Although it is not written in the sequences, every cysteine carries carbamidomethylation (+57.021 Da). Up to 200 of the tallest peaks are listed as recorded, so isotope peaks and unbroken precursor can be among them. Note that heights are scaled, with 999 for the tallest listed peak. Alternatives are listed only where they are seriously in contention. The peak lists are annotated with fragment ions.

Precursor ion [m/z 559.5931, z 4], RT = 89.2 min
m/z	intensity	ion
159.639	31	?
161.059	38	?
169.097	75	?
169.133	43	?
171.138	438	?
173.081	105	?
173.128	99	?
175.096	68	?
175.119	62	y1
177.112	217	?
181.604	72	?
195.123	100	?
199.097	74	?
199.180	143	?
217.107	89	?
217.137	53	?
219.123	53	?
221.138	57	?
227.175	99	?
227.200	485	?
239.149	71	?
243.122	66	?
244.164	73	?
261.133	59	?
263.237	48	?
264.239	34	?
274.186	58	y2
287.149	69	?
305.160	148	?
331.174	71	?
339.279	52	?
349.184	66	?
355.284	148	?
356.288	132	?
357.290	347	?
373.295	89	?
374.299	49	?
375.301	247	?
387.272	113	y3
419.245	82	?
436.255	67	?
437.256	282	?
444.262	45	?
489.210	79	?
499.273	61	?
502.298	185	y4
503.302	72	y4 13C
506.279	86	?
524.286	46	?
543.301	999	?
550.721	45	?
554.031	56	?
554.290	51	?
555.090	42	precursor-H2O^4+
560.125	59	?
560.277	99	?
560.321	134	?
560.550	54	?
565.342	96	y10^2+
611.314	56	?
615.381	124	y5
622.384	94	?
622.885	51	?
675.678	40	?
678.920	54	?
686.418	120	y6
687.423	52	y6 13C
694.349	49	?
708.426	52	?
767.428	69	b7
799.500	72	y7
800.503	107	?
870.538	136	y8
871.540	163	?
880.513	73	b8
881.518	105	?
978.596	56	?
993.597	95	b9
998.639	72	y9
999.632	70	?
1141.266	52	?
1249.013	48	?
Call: LPAKEVELLIMKALALDLVR
How sure: very strong, 99%
Modifications: none
Chemical formula: C103H183N25O27S
Error: -0.1 ppm
Matched intensity: 16%
Cleavages seen: 13 of 19
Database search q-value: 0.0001
Source protein: 26S proteasome non-ATPase regulatory subunit 13 (Rpn9, Q7KMP8)
Protein positions: 307-326
Organism: Drosophila melanogaster
Measured neutral mass: 2234.343 Da

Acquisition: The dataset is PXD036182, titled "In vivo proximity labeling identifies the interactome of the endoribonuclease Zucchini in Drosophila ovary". In terms of species, the sample is from Drosophila melanogaster. Digestion was done with trypsin. Mass spectrometer: Orbitrap Eclipse. Fragmentation method: HCD.